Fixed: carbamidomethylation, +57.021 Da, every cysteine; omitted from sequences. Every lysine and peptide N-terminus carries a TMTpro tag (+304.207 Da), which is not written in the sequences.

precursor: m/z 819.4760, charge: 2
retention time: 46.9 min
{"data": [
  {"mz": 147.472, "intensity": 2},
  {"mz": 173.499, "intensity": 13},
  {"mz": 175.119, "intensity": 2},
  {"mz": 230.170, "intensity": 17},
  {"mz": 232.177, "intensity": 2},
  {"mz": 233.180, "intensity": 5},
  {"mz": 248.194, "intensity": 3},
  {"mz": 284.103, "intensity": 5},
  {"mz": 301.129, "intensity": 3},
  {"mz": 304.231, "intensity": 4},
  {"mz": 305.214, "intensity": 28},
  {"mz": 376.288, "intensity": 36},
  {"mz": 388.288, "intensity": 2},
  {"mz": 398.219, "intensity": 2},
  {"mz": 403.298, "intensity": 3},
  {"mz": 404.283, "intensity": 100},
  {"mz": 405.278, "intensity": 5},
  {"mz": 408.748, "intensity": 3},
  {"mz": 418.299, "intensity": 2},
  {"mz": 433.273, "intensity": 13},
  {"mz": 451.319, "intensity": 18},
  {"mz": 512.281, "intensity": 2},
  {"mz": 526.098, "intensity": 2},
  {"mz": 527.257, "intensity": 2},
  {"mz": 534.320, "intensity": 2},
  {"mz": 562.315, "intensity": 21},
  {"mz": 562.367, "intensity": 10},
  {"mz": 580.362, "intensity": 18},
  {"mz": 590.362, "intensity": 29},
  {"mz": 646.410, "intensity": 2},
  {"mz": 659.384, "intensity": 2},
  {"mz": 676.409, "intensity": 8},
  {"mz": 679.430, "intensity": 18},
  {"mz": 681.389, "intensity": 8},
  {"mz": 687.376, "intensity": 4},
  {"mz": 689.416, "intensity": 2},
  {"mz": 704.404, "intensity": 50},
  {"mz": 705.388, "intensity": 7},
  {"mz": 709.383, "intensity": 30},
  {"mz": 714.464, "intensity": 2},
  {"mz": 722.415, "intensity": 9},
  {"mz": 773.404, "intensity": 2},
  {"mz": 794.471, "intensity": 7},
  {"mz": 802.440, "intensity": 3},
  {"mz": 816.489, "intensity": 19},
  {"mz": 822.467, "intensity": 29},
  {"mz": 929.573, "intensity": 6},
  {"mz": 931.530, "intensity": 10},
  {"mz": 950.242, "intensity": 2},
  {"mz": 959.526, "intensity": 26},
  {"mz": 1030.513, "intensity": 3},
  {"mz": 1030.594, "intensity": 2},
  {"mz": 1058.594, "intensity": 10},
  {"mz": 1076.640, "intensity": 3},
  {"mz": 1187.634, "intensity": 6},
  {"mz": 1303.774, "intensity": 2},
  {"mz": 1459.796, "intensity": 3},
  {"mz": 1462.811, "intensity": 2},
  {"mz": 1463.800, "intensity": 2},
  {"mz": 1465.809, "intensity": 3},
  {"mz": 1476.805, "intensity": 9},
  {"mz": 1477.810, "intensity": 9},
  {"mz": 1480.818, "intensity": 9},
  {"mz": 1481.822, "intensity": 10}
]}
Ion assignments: y1 (451.319), y2 (580.362), y3 (679.430), y4 (816.489), y4^2 (408.748), y5 (929.573), y6 (1076.640), b1 (433.273), b2 (562.315), b3 (709.383), b4 (822.467), b5 (959.526), b6 (1058.594), b7 (1187.634), a1 (405.278), a2 (534.320), a3 (681.389), a4 (794.471), a5 (931.530), a6 (1030.594), internal FLH (398.219), internal EFLH (527.257), intact tag (305.214)
What it could be:
#1 QEFLHVEK	secure, 99%
Modifications: only the fixed ones
Mass error: -3.6 ppm
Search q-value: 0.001
Neutral mass: 1636.937 Da

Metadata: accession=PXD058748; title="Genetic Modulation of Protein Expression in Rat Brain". Origin (species): Rattus norvegicus. The digesting enzyme was trypsin. Mass spectrometer: Orbitrap Fusion. Fragmentation method: HCD.